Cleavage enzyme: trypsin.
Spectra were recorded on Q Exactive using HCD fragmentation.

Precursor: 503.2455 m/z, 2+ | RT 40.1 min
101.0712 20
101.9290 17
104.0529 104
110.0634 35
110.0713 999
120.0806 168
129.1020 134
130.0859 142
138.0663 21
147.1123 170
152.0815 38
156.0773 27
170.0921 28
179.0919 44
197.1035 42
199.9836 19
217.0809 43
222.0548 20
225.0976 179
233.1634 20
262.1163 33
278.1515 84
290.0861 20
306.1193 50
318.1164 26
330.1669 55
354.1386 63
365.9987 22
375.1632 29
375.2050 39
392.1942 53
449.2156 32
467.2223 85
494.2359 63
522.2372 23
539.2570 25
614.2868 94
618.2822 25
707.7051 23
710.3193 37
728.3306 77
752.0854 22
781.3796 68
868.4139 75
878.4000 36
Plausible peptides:
- HSEIFNMK: 50%
- HSELFNMK: 50%
Peaks accounted for, assuming the first:
110.0713,immonium H
225.0976,b2
147.1123,y1
120.0806,immonium F
130.0859,y1-NH3
129.1020,y1-H2O
104.0529,immonium M
614.2868,b5
467.2223,b4
278.1515,y2
728.3306,b6
868.4139,y7
781.3796,y6
494.2359,precursor-H2O++
354.1386,b3
392.1942,y3
217.0809,int SE
197.1035,a2
710.3193,b6-H2O
262.1163,int FN
449.2156,b4-H2O
375.1632,y3-NH3
539.2570,y4
522.2372,y4-NH3